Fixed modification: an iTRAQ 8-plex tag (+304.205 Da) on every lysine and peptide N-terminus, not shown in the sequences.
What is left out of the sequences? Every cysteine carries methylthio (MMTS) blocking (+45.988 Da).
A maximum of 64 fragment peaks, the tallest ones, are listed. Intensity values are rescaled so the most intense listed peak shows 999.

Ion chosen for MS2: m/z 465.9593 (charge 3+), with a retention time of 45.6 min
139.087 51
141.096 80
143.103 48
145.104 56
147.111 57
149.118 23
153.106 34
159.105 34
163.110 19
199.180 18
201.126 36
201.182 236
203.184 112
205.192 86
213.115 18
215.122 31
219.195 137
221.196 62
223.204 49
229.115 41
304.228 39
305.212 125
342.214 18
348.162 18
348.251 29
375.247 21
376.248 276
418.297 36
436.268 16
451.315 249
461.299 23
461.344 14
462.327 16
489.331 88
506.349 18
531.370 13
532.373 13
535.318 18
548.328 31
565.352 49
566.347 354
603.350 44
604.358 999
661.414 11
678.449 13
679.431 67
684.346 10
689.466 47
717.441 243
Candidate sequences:
1) ALDLLDK [0.95]
Modifications: only the fixed ones | Molecular formula: C49[13C]14H110N14[15N]2O18 | Monoisotopic mass: 1394.8594 Da | Bonds covered: 6 of 6 | Observed mass: 1394.856 Da | Residues whose order the peaks leave open: none
Assigned peaks: 229.115 int. LD | 305.212 cleaved tag | 348.251 a1 | 376.248 b1 | 451.315 y1 | 489.331 b2 | 548.328 y2-H2O | 566.347 y2 | 604.358 b3 | 661.414 y3-H2O | 679.431 y3 | 717.441 b4

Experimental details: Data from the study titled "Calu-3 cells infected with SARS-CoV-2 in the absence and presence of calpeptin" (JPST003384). In terms of species, the sample is from Homo sapiens. Recorded for this sample: strain: Calu-3; material: cells. Digestion was done with trypsin. Mass spectrometer: TripleTOF 5600.